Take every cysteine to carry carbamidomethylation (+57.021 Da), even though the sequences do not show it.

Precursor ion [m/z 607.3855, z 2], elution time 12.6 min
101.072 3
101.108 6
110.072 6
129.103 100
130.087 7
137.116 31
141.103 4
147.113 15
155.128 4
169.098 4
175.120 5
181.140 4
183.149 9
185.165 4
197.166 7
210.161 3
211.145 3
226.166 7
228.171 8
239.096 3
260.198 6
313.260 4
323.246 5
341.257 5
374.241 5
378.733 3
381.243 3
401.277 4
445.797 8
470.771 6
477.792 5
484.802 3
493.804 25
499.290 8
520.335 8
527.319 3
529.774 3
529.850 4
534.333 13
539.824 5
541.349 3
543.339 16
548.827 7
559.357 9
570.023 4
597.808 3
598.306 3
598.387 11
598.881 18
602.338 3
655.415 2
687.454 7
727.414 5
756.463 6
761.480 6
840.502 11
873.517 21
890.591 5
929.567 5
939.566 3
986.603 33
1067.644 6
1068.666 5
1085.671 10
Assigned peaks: a(1) 101.108 | y(1)-H2O 129.103 | y(1)-NH3 130.087 | y(1) 147.113 | b(2)-H2O 210.161 | b(2)-NH3 211.145 | b(2) 228.171 | y(2) 260.198 | a(3) 313.260 | b(3)-H2O 323.246 | b(3) 341.257 | y(3) 374.241 | b(9)^2 477.792 | y(9)-H2O^2 484.802 | y(9)^2 493.804 | b(5) 527.319 | b(10)^2 534.333 | y(10)^2 543.339 | y(5) 559.357 | prec-H2O^2 598.387 | b(6) 655.415 | y(6) 687.454 | y(8) 873.517 | y(9) 986.603 | y(10) 1085.671
ID: KVLGEKGKNIK - 99%
Mods: none
Formula: C54H100N16O15
Calculated monoisotopic mass: 1212.7554 Da
Precursor error: +0.9 ppm
Bond coverage: 8 of 10
Taxon: Homo sapiens
Order not shown by the fragments: G4-E5, G7-K8

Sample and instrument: Species: Homo sapiens. The sample: material: cell lysate; method: SILAC, Q Exactive; silac pair: MCF-10A vs MCF-7. Digest: trypsin. For these spectra the fragmentation method was HCD.